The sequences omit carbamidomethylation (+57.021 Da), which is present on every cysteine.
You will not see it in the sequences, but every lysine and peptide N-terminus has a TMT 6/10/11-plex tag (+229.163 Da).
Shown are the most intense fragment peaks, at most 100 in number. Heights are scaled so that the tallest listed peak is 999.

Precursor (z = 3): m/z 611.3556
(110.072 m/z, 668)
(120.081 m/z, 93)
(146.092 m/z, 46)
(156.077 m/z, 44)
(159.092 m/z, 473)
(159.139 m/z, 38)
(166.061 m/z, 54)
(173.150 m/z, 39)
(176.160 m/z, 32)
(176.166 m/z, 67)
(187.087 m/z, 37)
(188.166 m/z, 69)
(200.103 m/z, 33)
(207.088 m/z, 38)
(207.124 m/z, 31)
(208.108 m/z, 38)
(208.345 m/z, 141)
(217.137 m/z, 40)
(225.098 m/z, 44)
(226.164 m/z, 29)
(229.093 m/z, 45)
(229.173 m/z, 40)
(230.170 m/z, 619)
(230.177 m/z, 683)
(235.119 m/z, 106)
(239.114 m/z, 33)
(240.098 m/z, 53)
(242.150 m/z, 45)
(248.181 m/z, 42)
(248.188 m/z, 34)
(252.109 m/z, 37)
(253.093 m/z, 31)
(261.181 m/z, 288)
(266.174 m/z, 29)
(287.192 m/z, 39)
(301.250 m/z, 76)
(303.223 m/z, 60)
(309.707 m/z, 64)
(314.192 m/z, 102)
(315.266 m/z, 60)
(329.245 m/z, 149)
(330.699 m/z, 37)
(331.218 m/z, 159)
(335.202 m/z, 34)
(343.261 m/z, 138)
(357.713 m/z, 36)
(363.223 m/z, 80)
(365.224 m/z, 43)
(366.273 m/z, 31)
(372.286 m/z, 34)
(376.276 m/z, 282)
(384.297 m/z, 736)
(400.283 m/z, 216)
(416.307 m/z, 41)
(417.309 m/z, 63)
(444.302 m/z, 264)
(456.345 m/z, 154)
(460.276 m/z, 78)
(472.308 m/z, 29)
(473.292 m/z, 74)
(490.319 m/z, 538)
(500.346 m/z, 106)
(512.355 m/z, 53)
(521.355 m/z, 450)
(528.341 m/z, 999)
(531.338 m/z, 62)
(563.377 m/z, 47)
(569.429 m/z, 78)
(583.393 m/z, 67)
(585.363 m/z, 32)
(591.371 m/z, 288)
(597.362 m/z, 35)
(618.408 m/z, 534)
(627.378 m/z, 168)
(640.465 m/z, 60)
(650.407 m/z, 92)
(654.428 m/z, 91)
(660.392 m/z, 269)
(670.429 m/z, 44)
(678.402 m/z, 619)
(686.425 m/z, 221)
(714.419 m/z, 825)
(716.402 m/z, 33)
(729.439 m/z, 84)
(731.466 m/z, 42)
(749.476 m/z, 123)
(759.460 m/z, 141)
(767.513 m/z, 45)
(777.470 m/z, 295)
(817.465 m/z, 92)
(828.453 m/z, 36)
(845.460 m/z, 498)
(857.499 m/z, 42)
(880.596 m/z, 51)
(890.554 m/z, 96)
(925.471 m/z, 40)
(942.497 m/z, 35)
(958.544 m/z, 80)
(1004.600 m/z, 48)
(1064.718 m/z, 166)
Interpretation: TLFSVINNSHNK (99%)
Molecular formula: C76[13C]8H136N20[15N]2O23 | Monoisotopic mass: 1831.0358 Da | Error: +5.0 ppm | Explained intensity: 35% | Bond coverage: 10 of 11 | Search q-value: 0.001 | Protein match: Sister chromatid cohesion protein PDS5 homolog A (PDS5A, Q29RF7) | Residues: 170-181 | Protein's organism: Homo sapiens | Observed mass: 1831.045 Da | Order taken from the database: N8-S9
Marked peaks:
- 110.07: imm(H)
- 120.08: imm(F)
- 230.17: tag ion
- 303.22: a(1)
- 314.19: y(3)²⁺
- 331.22: b(1)
- 376.28: y(1)
- 416.31: a(2)
- 444.30: b(2)
- 472.31: y(2)-H2O
- 473.29: y(2)-NH3
- 490.32: y(2)
- 563.38: a(3)
- 591.37: b(3)
- 627.38: y(3)
- 650.41: a(4)
- 660.39: b(4)-H2O
- 678.40: b(4)
- 749.48: a(5)
- 759.46: b(5)-H2O
- 777.47: b(5)
- 828.45: y(5)
- 890.55: b(6)
- 925.47: y(6)-NH3
- 942.50: y(6)
- 1004.60: b(7)

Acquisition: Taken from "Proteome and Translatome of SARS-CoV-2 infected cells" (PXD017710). organism=Homo sapiens. Sample details: run type: fraction series; material: cells; fraction: 8. Enzyme: trypsin. Acquisition details: instrument Q Exactive HF, fragmentation HCD.